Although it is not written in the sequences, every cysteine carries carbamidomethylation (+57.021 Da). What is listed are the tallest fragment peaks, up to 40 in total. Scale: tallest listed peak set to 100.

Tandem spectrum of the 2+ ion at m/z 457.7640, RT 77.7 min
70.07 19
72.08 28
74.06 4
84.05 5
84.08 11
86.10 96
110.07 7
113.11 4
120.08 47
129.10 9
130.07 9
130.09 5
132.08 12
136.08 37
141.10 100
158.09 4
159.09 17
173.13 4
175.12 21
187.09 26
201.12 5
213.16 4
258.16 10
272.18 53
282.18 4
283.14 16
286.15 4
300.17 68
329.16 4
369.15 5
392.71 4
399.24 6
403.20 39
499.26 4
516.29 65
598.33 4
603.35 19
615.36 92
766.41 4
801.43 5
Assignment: LWVLGNGR (prob. 99%)
Precursor error: +0.1 ppm
Matched intensity: 60%
Source protein: Hydroxysteroid (17-beta) dehydrogenase 12b (hsd17b12b, A0A8C4IB38)
Taxon: Dicentrarchus labrax
Measured neutral mass: 913.513 Da
Order taken from the database: G5-G7
Ions assigned:
175.12	y1
403.20	y4
516.29	y5
615.36	y6
801.43	y7
300.17	b2
399.24	b3
158.09	y1-NH3
329.16	y3-NH3
499.26	y5-NH3
598.33	y6-NH3
392.71	y7-NH3++
272.18	a2
213.16	int. VL
258.16	int. WV-CO
286.15	int. WV
72.08	immonium V
86.10	immonium L/I
159.09	immonium W

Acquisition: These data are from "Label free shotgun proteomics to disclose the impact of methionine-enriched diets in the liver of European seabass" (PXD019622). Sampled organism(s): Dicentrarchus labrax. Sample details: material: liver; time: 85 days of feeding. Protein digestion was performed with trypsin. These spectra were measured on Q Exactive.